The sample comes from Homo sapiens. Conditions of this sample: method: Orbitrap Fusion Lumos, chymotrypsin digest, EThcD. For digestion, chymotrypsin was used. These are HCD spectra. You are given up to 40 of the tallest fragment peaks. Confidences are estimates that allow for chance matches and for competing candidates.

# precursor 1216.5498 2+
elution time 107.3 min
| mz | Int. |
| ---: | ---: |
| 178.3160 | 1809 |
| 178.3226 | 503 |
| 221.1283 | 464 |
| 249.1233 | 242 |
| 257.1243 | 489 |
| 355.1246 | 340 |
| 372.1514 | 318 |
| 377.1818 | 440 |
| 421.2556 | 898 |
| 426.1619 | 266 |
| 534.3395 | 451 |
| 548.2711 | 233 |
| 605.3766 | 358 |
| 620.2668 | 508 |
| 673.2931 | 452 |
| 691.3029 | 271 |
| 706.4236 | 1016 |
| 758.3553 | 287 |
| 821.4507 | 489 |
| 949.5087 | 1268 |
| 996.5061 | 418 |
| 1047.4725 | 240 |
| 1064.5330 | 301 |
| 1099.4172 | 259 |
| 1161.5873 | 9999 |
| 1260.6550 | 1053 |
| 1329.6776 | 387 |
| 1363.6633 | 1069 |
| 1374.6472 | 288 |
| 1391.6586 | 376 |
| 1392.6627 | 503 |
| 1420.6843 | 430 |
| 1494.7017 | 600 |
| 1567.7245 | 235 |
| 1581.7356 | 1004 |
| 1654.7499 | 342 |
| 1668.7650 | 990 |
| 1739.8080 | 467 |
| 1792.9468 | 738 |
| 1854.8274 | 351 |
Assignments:
221.1283  a2
249.1233  b2
257.1243  internal-QQ
372.1514  internal-QQN(+0.98)
377.1818  b3
421.2556  y3
534.3395  y4
605.3766  y5
620.2668  b5
673.2931  b6-H2O
691.3029  b6
706.4236  y6
821.4507  y7
949.5087  y8
1064.5330  y9
1161.5873  y10
1260.6550  y11
1420.6843  y12
1567.7245  y13
1654.7499  y14
Hits:
* TFQQN(+0.98)ASSM(+15.99)C(+57.02)VPDQDTAIRVF (0.75)
* TFQQ(+0.98)NASSM(+15.99)C(+57.02)VPDQDTAIRVF (0.20)
The peaks do not settle the modification site.